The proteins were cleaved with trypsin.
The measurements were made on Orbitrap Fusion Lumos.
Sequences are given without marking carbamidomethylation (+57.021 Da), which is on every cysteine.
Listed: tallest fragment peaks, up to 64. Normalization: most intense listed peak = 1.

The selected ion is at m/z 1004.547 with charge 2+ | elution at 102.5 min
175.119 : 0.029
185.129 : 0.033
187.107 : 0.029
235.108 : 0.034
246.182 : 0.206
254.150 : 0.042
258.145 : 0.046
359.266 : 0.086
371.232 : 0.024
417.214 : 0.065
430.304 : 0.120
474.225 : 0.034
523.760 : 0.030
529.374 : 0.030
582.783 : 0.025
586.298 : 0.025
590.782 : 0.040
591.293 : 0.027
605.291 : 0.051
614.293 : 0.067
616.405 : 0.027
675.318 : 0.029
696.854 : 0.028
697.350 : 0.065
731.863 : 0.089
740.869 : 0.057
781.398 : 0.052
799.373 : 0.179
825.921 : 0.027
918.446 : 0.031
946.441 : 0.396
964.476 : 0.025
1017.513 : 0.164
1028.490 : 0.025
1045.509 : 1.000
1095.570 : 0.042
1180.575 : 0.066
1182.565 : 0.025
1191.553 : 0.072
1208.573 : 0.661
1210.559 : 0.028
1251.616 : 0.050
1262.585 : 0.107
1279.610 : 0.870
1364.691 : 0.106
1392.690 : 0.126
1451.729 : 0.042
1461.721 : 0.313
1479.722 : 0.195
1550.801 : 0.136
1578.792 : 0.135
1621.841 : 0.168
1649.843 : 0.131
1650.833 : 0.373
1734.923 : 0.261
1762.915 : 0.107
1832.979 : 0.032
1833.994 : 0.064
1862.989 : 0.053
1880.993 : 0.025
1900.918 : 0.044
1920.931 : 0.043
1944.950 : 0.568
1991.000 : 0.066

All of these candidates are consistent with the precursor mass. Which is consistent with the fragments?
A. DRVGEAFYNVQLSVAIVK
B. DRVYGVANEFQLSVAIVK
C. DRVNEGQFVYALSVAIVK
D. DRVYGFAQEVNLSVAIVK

Answer: C

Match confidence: 0.99
Fragment annotation: int. AL = 185.13, int. SV = 187.11, int. YA = 235.11, y2+ = 246.18, int. SVA = 258.15, y3+ = 359.27, int. ALSV = 371.23, y4+ = 430.30, y5+ = 529.37, a5+ = 586.30, b5+ = 614.29, y6+ = 616.41, b12++ = 696.85, b7+ = 799.37, a8+ = 918.45, b8+ = 946.44, a9+ = 1017.51, b9-NH3+ = 1028.49, b9+ = 1045.51, a10+ = 1180.58, b10-NH3+ = 1191.55, b10+ = 1208.57, a11+ = 1251.62, b11-NH3+ = 1262.59, b11+ = 1279.61, a12+ = 1364.69, b12+ = 1392.69, a13+ = 1451.73, b13-H2O+ = 1461.72, b13+ = 1479.72, a14+ = 1550.80, b14+ = 1578.79, a15+ = 1621.84, b15+ = 1649.84, a16+ = 1734.92, b16+ = 1762.92